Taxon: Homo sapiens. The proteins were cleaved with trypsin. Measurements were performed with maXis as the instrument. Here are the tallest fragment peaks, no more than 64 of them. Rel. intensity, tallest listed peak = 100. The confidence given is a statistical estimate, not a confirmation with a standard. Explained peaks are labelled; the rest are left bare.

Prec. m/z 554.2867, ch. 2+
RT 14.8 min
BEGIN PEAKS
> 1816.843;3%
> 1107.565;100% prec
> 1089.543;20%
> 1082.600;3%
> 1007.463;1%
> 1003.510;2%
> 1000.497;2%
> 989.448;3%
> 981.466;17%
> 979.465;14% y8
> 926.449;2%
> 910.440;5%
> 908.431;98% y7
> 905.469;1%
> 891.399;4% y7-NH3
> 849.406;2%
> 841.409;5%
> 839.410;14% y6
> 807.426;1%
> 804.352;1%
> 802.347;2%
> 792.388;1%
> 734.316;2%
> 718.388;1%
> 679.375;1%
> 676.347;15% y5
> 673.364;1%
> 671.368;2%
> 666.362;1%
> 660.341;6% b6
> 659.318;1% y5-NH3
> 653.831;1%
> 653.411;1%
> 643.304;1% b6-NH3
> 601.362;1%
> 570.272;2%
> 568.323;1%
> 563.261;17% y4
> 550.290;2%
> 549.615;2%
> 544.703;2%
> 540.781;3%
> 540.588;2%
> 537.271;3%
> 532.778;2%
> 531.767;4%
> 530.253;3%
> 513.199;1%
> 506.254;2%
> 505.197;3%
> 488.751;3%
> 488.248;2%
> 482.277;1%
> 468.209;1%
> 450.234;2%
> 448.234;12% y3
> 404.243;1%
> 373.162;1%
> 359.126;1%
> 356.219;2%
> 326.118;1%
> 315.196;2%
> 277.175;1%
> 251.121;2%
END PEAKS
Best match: KAS(-h2o)YLDC(cam)IR [0.90]
Modified residues: dehydration on S3 and carbamidomethylation on C7
Bonds covered: 6 of 8
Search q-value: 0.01
Protein: Serotransferrin (TF, P02787)
Location: 61-69
Protein's organism: Homo sapiens
Observed mass: 1106.559 Da
Residues the ladder does not order: C7-R9